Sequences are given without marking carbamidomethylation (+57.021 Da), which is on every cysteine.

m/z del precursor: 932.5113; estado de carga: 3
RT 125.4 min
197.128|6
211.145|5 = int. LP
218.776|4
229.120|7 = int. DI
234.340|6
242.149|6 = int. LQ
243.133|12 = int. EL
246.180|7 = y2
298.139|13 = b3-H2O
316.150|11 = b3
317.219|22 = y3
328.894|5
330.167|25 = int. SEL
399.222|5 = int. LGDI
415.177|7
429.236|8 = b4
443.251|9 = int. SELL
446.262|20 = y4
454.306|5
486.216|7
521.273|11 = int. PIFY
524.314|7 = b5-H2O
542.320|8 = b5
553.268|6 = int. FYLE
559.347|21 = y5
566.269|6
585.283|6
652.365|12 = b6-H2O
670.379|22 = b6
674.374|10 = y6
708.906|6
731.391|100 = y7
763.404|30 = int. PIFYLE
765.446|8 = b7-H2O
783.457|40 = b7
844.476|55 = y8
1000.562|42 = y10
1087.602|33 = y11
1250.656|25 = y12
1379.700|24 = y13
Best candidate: VSELLQLPIFYLEYSGVLGDIEAVK (firm)
Formula: C132H207N27O39 | Error: +2.7 ppm | Source protein: Heptaprenylglyceryl phosphate synthase (pcrB, O34790) | Organism: Bacillus subtilis | Precursor neutral mass: 2794.512 Da | Order not shown by the fragments: V1-E3, P8-L12, G16-V17, V24-K25

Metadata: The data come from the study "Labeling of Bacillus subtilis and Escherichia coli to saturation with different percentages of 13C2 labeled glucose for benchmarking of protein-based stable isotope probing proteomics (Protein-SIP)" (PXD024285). Organisms in this study: Escherichia coli and Bacillus subtilis subsp. subtilis 6051-HGW. Proteolysis: trypsin. MS/MS on Q Exactive Plus, fragmentation by HCD.